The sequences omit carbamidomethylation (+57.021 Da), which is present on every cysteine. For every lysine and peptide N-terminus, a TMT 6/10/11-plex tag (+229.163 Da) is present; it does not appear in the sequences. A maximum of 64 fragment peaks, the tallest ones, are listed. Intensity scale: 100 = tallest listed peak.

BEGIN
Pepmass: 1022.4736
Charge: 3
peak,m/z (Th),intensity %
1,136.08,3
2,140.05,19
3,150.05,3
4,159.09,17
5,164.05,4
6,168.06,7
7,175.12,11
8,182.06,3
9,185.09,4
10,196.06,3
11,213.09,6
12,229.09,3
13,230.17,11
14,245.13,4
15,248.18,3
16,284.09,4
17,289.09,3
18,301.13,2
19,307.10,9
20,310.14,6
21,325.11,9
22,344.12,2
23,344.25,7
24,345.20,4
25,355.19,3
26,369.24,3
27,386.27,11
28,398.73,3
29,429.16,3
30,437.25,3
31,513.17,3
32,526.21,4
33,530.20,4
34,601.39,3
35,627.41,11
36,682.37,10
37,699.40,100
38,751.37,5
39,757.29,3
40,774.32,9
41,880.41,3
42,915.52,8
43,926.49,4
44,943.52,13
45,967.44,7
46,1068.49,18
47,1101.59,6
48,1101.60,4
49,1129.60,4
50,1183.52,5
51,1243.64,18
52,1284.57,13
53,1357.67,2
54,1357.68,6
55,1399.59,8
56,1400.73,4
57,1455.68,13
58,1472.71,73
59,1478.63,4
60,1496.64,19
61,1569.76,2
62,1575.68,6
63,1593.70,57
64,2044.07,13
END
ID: RPTDPFWNNDPPDTDTSEEANYVR [0.99]
Cleavages seen: 18 of 23
Source protein: W2 domain-containing protein (NEMVEDRAFT_v1g218444, A7SW76)
Residues: 104-127
Taxon: Nematostella vectensis
Measured neutral mass: 3064.399 Da
Ion assignments: 136.08 is Imm-Y, 159.09 is Imm-W, 175.12 is y1, 185.09 is int DP-CO, 213.09 is int DP, 229.09 is int NN, 230.17 is whole tag, 245.13 is int PF, 301.13 is int WN, 310.14 is int DPP, 344.12 is int NND, 386.27 is b1, 398.73 is b5²⁺, 429.16 is int PDTD, 437.25 is y3, 526.21 is int PPDTD, 530.20 is int WNND, 682.37 is b4-NH3, 699.40 is b4, 751.37 is y6, 774.32 is int PFWNND, 880.41 is y7, 915.52 is a6, 926.49 is b6-NH3, 943.52 is b6, 967.44 is y8, 1068.49 is y9, 1101.60 is a7, 1129.60 is b7, 1183.52 is y10, 1243.64 is b8, 1284.57 is y11, 1357.68 is b9, 1399.59 is y12, 1455.68 is b10-NH3, 1472.71 is b10, 1478.63 is y13-H2O, 1496.64 is y13, 1569.76 is b11, 1575.68 is y14-H2O, 1593.70 is y14

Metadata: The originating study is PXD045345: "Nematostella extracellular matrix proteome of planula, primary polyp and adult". The sample is from Nematostella vectensis. Conditions of this sample: material: decellularized mesoglea (extracellular matrix). Protein digestion was performed with trypsin. Analysis was carried out on Q Exactive.